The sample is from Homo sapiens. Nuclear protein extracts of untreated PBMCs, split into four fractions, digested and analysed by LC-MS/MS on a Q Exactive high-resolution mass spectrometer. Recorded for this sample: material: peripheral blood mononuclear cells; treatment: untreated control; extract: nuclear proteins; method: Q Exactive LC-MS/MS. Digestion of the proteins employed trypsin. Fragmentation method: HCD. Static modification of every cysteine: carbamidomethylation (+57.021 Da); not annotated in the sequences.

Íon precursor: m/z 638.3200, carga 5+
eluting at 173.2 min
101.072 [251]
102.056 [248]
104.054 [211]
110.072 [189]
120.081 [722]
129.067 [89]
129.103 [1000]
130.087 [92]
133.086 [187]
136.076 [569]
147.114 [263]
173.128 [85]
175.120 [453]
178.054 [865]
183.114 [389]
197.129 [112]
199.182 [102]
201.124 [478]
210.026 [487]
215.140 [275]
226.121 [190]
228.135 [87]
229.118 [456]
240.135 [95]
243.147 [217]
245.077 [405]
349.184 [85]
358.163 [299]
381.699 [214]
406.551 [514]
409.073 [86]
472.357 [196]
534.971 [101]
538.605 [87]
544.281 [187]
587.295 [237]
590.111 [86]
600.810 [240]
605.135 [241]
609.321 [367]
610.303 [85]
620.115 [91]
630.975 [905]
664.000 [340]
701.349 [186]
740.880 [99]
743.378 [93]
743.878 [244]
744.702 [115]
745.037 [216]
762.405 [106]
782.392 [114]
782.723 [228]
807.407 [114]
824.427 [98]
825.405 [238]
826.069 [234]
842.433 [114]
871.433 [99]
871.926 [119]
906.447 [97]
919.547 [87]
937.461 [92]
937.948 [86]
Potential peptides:
- IDEINKELN(deam)QVMEQLGDARIDRQESSR | 0.40
- IDEINKELNQ(deam)VMEQLGDARIDRQESSR | 0.20
- IDEINKELNQVMEQ(deam)LGDARIDRQESSR | 0.15
- IDEIN(deam)KELNQVMEQLGDARIDRQESSR | 0.15
Protein match: Structural maintenance of chromosomes protein 1A (SMC1A, Q14683); Position in protein: 470-496; Species: Homo sapiens; Precursor neutral mass: 3186.564 Da
Marked peaks, taking the likeliest candidate: 630.975 [y16+++], 406.551 [y10+++], 201.124 [a2], 229.118 [b2], 175.120 [y1], 245.077 [internal DE], 609.321 [y10++], 664.000 [y17+++], 358.163 [b3], 101.072 [imm. Q], 102.056 [imm. E], 600.810 [y10-NH3++], 825.405 [b7-NH3], 587.295 [y15+++], 782.723 [y20+++], 243.147 [internal NK], 745.037 [y19+++], 381.699 [y6++], 104.054 [imm. M], 544.281 [y14+++], 871.926 [y15-NH3++], 807.407 [y14-NH3++], 842.433 [b7], 871.433 [y15-H2O++], 824.427 [b7-H2O], 906.447 [y23+++], 743.378 [y13-NH3++], 937.461 [y16-NH3++], 228.135 [internal IN], 349.184 [y3]